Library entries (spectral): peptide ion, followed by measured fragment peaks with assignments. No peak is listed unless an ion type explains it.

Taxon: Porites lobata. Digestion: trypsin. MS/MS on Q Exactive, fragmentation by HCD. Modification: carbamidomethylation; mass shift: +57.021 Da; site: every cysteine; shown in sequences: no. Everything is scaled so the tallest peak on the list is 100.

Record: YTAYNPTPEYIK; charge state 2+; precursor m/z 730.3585
1195.601 17 = y10+
1124.562 16 = y9+
961.499 27 = y8+
847.455 78 = y7+
649.356 47 = y5+
588.267 8 = int(PTPEY)
503.252 8 = int(PEYI)
423.261 10 = y3+
390.166 16 = int(PEY)
349.150 10 = int(AYN)
336.155 21 = b3+
318.145 67 = b3-H2O+
278.113 19 = int(YN)
265.118 25 = b2+
260.197 8 = y2+
247.108 73 = b2-H2O+
237.123 36 = a2+
235.108 11 = int(AY)
227.103 11 = int(PE)
212.103 9 = int(NP)
207.113 20 = int(AY-CO)
199.108 9 = int(PT)
173.092 8 = int(TA)
147.113 30 = y1+
136.076 100 = Imm-Y
130.086 15 = y1-NH3+
129.102 27 = y1-H2O+
Confidence in the match: 0.99

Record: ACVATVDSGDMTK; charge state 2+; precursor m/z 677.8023
1123.529 31 = y11+
1105.516 6 = y11-H2O+
1024.460 54 = y10+
1006.452 9 = y10-H2O+
953.423 40 = y9+
852.377 19 = y8+
753.307 32 = y7+
638.281 22 = y6+
551.250 8 = y5+
503.727 4 = y10-H2O++
494.226 4 = y4+
485.217 4 = b5-H2O+
402.180 5 = b4+
379.200 9 = y3+
375.113 2 = int(DSGD)
331.143 42 = b3+
260.106 6 = int(CV)
248.160 6 = y2+
232.111 8 = int(CV-CO)
232.075 100 = b2+
204.080 20 = a2+
201.123 3 = int(TV)
171.112 3 = int(VA)
147.113 8 = y1+
133.043 11 = Imm-C(cam)
130.086 4 = y1-NH3+
129.102 5 = y1-H2O+
Confidence in the match: 0.99